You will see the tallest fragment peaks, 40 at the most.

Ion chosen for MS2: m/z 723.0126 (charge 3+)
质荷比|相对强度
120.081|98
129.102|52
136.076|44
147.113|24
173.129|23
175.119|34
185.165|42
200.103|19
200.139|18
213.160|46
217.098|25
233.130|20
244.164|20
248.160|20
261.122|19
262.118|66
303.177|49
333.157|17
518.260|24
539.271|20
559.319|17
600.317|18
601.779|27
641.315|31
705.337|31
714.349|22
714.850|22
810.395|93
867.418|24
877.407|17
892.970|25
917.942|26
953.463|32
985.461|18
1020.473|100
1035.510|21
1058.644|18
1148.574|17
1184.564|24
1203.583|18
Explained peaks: y1+ (175.119), y2+ (303.177), y8+ (1020.473), y9+ (1148.574), y14++ (810.395), y15++ (867.418), y16++ (917.942), y17++ (953.463), b2+ (262.118), b3+ (333.157), int. PY-CO (233.130), int. PY (261.122), int. PGSVMK (600.317), imm. F (120.081), imm. Y (136.076)
Match: FNATNPGSVMKPYIDNDQR
Assignment confidence: 0.90
Alternatives: none in contention
Modified residues: none
Formula: C93H143N27O31S
Bond coverage: 8 of 18
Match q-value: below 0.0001
Observed mass: 2166.016 Da
Residues the ladder does not order: F1-N2, P6-M10, P12-D17

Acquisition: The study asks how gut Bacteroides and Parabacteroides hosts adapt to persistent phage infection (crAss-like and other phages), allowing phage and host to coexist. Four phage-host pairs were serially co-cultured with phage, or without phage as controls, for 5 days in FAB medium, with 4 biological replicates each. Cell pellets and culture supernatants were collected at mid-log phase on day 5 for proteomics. Enzyme used for proteolysis: trypsin. How were the spectra acquired? On Orbitrap Exploris 480, using HCD.